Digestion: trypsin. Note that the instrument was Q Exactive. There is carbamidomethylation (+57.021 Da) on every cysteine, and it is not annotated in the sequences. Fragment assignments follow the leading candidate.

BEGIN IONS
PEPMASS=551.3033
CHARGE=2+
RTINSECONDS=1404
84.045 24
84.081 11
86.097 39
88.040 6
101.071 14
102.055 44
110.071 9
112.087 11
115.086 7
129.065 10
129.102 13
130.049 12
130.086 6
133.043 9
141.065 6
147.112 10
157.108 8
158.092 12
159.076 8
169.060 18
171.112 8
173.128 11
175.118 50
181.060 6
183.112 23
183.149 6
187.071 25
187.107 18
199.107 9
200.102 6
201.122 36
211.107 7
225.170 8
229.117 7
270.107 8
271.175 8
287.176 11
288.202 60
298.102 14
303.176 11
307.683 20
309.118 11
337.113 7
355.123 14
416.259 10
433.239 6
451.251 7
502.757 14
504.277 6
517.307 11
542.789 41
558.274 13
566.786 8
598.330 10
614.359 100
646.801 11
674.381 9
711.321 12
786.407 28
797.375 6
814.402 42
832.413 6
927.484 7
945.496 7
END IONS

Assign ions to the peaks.
m/z 175.118: y1
m/z 288.202: y2
m/z 504.277: y4
m/z 832.413: y7
m/z 945.496: y8
m/z 598.330: b5
m/z 814.402: b7
m/z 927.484: b8
m/z 157.108: y1-H2O
m/z 158.092: y1-NH3
m/z 271.175: y2-NH3
m/z 797.375: b7-NH3
m/z 786.407: a7
m/z 542.789: precursor-NH3++
m/z 84.045: immonium E-H2O
m/z 86.097: immonium L/I
m/z 101.071: immonium Q
m/z 102.055: immonium E
m/z 112.087: immonium R-NH3

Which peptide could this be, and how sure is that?
RIQAESELR
Confidence: very strong

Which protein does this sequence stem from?
Envoplakin a (evpla, A0A671YGU6), residues 1405 to 1413.

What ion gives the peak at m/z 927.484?
You are looking at b8 at m/z 927.484, which corresponds to the first 8 residues (RIQAESEL), charge 1+.